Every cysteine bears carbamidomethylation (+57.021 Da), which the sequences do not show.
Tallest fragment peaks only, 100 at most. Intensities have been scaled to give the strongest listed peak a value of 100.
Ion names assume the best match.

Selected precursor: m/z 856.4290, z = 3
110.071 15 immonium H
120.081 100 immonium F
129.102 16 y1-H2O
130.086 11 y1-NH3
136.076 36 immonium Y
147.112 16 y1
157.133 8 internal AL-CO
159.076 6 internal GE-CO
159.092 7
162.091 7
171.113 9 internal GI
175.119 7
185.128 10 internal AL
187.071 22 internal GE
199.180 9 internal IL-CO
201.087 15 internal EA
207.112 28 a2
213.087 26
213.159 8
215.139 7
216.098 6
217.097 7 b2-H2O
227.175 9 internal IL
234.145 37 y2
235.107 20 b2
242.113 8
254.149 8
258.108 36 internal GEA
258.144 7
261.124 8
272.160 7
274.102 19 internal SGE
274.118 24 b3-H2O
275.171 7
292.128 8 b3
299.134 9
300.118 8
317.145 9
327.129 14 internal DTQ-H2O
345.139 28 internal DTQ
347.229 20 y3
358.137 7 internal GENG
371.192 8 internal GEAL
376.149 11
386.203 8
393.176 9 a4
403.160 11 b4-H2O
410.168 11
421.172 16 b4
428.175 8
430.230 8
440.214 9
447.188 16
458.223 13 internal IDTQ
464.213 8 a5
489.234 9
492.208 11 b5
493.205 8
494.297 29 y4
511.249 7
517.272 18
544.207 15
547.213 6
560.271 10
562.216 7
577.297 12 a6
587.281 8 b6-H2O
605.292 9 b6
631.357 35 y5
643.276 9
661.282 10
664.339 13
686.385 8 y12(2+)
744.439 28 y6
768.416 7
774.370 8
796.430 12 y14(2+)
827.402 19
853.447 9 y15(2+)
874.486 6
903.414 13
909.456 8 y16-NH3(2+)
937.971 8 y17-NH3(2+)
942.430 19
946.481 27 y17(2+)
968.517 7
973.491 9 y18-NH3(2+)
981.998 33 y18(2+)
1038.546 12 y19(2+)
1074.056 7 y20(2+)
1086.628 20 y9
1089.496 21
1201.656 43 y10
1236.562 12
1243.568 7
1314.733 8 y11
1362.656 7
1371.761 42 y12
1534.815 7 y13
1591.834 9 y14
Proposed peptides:
1. FSGEALAGENGYGIDTQILHFISK - 99%
PTMs: none; Elemental formula: C116H175N29O37; Calculated monoisotopic mass: 2566.2704 Da; Precursor mass error: -2.0 ppm; Bonds covered: 19 of 23; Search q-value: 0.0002

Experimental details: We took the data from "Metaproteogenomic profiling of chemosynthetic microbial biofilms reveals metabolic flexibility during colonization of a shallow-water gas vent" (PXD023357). The sample: organism: microbial mat metagenome (Epsilon- and Gammaproteobacteria); material: filamentous microbial biofilm; setting: shallow-water marine gas vent, about 3 m depth; extract: total protein, Laemmli buffer and urea, in-gel trypsin digest; method: label-free nanoLC-MS/MS, C18, Q Exactive HF, data-dependent acquisition. The proteins had been digested by trypsin.